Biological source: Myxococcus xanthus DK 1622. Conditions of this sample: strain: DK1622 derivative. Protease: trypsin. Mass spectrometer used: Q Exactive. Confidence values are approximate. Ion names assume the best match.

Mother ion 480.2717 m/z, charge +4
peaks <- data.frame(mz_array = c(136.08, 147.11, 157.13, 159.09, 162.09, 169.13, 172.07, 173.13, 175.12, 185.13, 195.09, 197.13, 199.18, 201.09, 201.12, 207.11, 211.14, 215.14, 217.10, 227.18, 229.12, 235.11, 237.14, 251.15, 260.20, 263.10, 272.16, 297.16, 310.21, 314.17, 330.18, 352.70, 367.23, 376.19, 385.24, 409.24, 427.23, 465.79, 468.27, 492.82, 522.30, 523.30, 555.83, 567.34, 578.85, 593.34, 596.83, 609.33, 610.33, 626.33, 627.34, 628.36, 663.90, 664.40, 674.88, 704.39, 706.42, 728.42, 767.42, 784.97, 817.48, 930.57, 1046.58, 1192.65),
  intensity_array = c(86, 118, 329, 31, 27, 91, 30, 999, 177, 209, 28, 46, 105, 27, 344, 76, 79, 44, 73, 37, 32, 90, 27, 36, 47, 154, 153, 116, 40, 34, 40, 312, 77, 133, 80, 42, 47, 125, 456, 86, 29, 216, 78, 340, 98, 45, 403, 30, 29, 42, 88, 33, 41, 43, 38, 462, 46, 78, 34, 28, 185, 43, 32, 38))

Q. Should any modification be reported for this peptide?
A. None to report.

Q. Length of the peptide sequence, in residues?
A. The peptide is 18 residues long.

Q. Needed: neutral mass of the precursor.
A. 1917.058 Da. Working: subtract the proton mass 1.00728 from the m/z, then multiply by 4.

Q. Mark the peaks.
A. 157.13 int AL-CO | 172.07 int NG | 173.13 a_2 | 175.12 y_1 | 185.13 int AL | 195.09 int GH | 199.18 int LL-CO | 201.12 b_2 | 227.18 int LL | 229.12 int DL | 235.11 int FD-CO | 237.14 int HV | 251.15 int LH | 263.10 int FD | 272.16 b_3 | 352.70 y_6^2 | 367.23 b_4-H2O | 376.19 int FDL | 385.24 b_4 | 409.24 y_7^2 | 465.79 y_8^2 | 468.27 y_4 | 523.30 y_9^2 | 567.34 y_5 | 596.83 y_10^2 | 609.33 b_7-H2O | 610.33 b_7-NH3 | 627.34 b_7 | 674.88 y_12^2 | 704.39 y_6 | 767.42 y_14^2 | 817.48 y_7 | 930.57 y_8 | 1192.65 y_10

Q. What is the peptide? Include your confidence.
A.
1. TVALANGVFDLLHVGHVR (0.99)

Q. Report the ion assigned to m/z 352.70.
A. m/z 352.70 is identified as y_6^2, representing the last 6 residues (HVGHVR), charge 2+.

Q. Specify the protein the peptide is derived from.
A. D-beta-D-heptose 1-phosphate adenosyltransferase (MXAN_4709, Q1D3A2), residues 26 to 43.

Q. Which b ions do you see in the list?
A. b2, b3, b4 and b7.

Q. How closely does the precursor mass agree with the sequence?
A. Referenced to the computed m/z of 480.2719, the error is -0.4 ppm.